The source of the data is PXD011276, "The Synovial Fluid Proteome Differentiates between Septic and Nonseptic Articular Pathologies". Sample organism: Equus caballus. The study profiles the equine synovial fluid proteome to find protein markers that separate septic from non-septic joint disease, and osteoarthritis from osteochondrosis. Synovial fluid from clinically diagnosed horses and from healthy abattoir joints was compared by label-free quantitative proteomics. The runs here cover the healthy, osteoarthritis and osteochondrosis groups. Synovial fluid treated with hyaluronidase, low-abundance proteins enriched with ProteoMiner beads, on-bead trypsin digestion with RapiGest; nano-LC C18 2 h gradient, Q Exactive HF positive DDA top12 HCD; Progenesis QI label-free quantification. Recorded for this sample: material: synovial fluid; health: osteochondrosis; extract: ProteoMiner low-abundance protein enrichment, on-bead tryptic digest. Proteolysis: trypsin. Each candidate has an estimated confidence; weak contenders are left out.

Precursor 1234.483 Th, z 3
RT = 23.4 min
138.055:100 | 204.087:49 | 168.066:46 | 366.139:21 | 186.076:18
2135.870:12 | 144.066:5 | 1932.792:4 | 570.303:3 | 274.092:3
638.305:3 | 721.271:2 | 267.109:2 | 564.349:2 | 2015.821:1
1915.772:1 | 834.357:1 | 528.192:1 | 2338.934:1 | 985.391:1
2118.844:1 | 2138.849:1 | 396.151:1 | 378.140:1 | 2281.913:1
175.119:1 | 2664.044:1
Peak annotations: 138.055 is HexNAc fragment, 144.066 is HexNAc fragment, 168.066 is HexNAc-2H2O, 175.119 is y1, 186.076 is HexNAc-H2O, 204.087 is HexNAc, 267.109 is b2, 366.139 is HexHexNAc, 378.140 is b3-H2O, 396.151 is b3, 528.192 is Hex2HexNAc, 721.271 is b6, 834.357 is b7, 985.391 is y8, 1932.792 is Y0, 2135.870 is Y1, 2281.913 is Y1+Fuc, 2338.934 is Y2
Peptide matches:
* HEEGHMLN(HexNAc4Hex5Fuc1)C(cam)TC(cam)FGQGR (strong)
Calculated mass: 3700.4220 Da
Explained intensity: 94%
Backbone bonds with an ion: 6 of 15
Protein: Fibronectin (FN1, Q28377)
Position in protein: 535-550
Species: Equus caballus
Precursor neutral mass: 3700.427 Da